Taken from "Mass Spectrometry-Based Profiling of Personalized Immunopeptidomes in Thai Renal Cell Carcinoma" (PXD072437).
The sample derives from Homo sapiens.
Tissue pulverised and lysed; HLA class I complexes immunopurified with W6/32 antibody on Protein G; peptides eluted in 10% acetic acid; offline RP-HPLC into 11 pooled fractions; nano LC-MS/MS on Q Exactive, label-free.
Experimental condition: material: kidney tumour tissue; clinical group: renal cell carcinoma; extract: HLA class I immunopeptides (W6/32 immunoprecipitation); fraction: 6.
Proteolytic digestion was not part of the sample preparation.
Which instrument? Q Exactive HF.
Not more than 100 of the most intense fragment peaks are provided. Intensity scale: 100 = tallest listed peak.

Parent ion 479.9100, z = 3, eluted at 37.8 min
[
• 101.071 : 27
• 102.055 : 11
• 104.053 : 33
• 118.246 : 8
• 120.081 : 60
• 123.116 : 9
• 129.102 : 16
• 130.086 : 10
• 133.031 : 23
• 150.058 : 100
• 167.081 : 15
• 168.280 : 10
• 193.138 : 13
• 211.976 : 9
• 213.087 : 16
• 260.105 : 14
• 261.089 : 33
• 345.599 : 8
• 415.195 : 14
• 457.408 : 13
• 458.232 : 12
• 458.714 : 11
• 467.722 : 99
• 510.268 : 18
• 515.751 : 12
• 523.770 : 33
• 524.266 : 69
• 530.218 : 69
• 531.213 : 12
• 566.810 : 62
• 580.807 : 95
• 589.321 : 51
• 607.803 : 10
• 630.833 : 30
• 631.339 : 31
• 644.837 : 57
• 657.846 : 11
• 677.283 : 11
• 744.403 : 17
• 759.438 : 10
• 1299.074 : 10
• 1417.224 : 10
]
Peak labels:
150.058 → y1 +M
415.195 → b3 +REE
530.218 → b4 +D
677.283 → b5 +F
467.722 → b7(2+) +TR
524.266 → b8(2+) +I
580.807 → b9(2+) +L
644.837 → b10(2+) +Q
260.105 → y2-H2O
261.089 → y2-NH3
744.403 → y6-NH3
458.714 → b7-H2O(2+)
515.751 → b8-NH3(2+)
101.071 → immonium Q
102.055 → immonium E
104.053 → immonium M
120.081 → immonium F
Peptide: REEDFTRILQM (99%)
Formula: C61H100N18O20S
Matched intensity: 62%
Backbone bonds with an ion: 7 of 10
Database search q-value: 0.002
Source protein: T-complex protein 1 subunit gamma (CCT3, P49368)
Taxon: Homo sapiens
Measured neutral mass: 1436.708 Da